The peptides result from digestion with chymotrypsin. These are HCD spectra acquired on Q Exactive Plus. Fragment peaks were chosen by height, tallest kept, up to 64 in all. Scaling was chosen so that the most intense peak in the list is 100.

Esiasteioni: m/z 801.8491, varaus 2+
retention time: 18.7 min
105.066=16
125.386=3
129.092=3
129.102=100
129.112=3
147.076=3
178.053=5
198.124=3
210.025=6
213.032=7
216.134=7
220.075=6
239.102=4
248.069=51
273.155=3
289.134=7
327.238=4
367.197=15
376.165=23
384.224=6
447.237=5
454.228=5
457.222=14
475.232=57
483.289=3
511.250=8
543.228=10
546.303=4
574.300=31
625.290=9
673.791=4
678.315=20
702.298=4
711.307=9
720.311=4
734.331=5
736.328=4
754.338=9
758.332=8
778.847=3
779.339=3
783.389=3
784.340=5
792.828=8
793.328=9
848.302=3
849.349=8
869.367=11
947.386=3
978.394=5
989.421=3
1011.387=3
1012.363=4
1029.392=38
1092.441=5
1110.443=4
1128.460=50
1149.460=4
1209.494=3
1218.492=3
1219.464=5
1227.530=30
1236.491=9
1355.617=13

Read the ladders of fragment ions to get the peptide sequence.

The precursor at m/z 801.8491 with charge 2+ has a neutral mass of 1601.684 Da.

y ladder from the C-terminus, baseline water + proton = 19.018:
y2 239.102: +220.084 = possibly G + Y
y3 367.197: +128.095 = K
y4 454.228: +87.031 = S
y5 511.250: +57.022 = G
y6 625.290: +114.040 = N
y7 754.338: +129.048 = E
y8 869.367: +115.029 = D
y9 1029.392: +160.025 = C(+57.02)
y10 1128.460: +99.068 = V
y11 1227.530: +99.070 = V
y12 1355.617: +128.087 = K
MH+ minus the last y ion: 247.07 = possibly C(+57.02) + S

Series: b; read from: N-terminus; start: a proton (1.007):
b2 248.069: +247.062 = possibly C(+57.02) + S
b3 376.165: +128.096 = K
b4 475.232: +99.067 = V
b5 574.300: +99.068 = V
b6 734.331: +160.031 = C(+57.02)
b7 849.349: +115.018 = D
b8 978.394: +129.045 = E
b9 1092.441: +114.047 = N
b10 1149.460: +57.019 = G
b11 1236.491: +87.031 = S
Gap from the last b ion to MH+ - H2O: 348.19 = a gap (residues unknown)

Sequence with mass gaps: [gap 247.062]KVVC(cam)DENGSK[gap 220.084].

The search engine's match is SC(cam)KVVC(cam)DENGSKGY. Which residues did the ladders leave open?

SC(cam) weighs 247.063, for the gap of 247.062.
GY weighs 220.085, for the gap of 220.084.
Whole peptide: calculated 1601.681 Da, measured 1601.684.

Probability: 0.99
Fragment ions:
y2 239.102
y3 367.197
y4 454.228
y5 511.250
y6 625.290
y7 754.338
y8 869.367
y9 1029.392
y10 1128.460
y11 1227.530
y12 1355.617
y12^2 678.315
y13^2 758.332
b2 248.069
b3 376.165
b4 475.232
b5 574.300
b6 734.331
b7 849.349
b8 978.394
b9 1092.441
b10 1149.460
b11 1236.491
b13^2 711.307
y7-H2O 736.328
y9-H2O 1011.387
y9-NH3 1012.363
y10-H2O 1110.443
b4-H2O 457.222
b11-H2O 1218.492
b11-NH3 1219.464
b12-H2O^2 673.791
b13-H2O^2 702.298
a2 220.075
a4 447.237
a5 546.303
parent-NH3^2 793.328
int(SK-H2O) 198.124
int(SK) 216.134
int(GSK) 273.155
int(C(cam)K) 289.134
int(KVV) 327.238